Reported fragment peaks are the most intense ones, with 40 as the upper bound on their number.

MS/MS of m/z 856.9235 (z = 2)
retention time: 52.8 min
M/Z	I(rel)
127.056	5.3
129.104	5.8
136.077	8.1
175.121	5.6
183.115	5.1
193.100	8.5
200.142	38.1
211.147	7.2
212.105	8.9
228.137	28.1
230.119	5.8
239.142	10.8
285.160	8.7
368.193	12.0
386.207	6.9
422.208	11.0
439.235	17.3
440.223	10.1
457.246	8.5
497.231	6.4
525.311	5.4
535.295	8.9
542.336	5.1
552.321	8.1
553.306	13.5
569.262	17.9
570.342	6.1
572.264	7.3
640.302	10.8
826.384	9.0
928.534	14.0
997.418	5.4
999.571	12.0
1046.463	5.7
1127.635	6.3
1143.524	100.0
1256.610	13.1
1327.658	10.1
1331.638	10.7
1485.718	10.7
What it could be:
1) NLGTALPGYWAGSYDK (high, 90%)
Mods: none | Calculated monoisotopic mass: 1711.8206 Da | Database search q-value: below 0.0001 | Measured neutral mass: 1711.832 Da | Residues the ladder does not order: N1-L2, G8-Y9, G12-K16
Peak assignments: 1143.524 [y10] | 200.142 [a2] | 228.137 [b2] | 569.262 [y5] | 439.235 [b5-H2O] | 553.306 [b6-NH3] | 1256.610 [y11] | 368.193 [b4-H2O] | 640.302 [y6] | 1485.718 [y14] | 1327.658 [y12] | 440.223 [b5-NH3] | 826.384 [y7] | 285.160 [b3] | 457.246 [b5] | 136.077 [imm Y] | 552.321 [b6-H2O] | 572.264 [y10++] | 211.147 [int. LP] | 386.207 [b4] | 129.104 [y1-H2O] | 1046.463 [y9]

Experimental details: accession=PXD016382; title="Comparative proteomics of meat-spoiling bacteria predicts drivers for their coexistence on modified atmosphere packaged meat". Sample conditions: material: bacterial cells; medium: meat simulation medium; time: exponential growth phase. Proteins were cut into peptides with trypsin. The instrument was Q Exactive HF-X, and the fragmentation method was HCD.